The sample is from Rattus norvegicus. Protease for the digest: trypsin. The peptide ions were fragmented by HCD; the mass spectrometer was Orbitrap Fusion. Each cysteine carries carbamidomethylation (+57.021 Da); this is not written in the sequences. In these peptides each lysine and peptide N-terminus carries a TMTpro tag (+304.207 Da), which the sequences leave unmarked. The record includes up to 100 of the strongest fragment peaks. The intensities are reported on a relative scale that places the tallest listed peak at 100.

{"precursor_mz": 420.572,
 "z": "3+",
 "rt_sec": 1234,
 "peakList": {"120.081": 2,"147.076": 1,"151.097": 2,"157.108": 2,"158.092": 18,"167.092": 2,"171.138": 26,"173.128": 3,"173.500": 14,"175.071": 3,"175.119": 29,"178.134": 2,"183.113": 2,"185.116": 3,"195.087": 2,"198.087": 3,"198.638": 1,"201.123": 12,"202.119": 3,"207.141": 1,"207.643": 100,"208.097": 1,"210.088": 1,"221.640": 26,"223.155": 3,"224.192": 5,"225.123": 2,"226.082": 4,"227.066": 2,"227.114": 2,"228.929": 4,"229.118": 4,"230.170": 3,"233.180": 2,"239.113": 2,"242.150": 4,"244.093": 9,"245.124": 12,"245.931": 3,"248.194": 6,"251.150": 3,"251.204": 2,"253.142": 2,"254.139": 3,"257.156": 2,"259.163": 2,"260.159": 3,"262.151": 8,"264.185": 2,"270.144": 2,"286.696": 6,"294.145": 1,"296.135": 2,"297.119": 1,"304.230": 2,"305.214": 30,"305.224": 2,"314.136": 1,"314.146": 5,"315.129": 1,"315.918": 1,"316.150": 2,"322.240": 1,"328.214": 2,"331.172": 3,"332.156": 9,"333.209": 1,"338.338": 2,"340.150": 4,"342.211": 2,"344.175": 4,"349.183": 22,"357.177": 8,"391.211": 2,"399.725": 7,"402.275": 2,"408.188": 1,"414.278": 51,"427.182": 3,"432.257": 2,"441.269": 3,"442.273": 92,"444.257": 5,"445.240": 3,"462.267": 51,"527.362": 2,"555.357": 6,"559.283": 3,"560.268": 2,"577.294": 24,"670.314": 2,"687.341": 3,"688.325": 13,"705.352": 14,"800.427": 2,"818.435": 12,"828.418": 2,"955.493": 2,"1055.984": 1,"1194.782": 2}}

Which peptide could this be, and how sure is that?
HLQDLSSR
ID confidence: 90%
Alternatives: HIQDLSSR (10%)
The I/L forms fit the peaks equally well.

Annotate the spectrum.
[(147.08, "int. SS-CO"), (157.11, "y1-H2O"), (158.09, "y1-NH3"), (173.13, "int. LS-CO"), (175.07, "int. SS"), (175.12, "y1"), (183.11, "int. LS-H2O"), (201.12, "int. LS"), (221.64, "b1++"), (229.12, "int. DL"), (242.15, "int. LQ"), (244.09, "int. QD"), (245.12, "y2-NH3"), (262.15, "y2"), (305.21, "tag ion"), (316.15, "int. DLS"), (331.17, "y3-H2O"), (332.16, "y3-NH3"), (333.21, "b3-H2O++"), (342.21, "b3++"), (344.18, "y6-H2O++"), (349.18, "y3"), (357.18, "int. LQD"), (391.21, "b4-NH3++"), (399.73, "b4++"), (414.28, "a1"), (442.27, "b1"), (444.26, "y4-H2O"), (445.24, "y4-NH3"), (462.27, "y4"), (527.36, "a2"), (555.36, "b2"), (559.28, "y5-H2O"), (560.27, "y5-NH3"), (577.29, "y5"), (687.34, "y6-H2O"), (688.33, "y6-NH3"), (705.35, "y6"), (800.43, "y7-H2O"), (818.44, "y7")]

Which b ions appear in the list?
b1, b2, b3 and b4.

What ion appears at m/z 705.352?
That's y6 at m/z 705.352, in other words the last 6 residues (QDLSSR), charge 1+.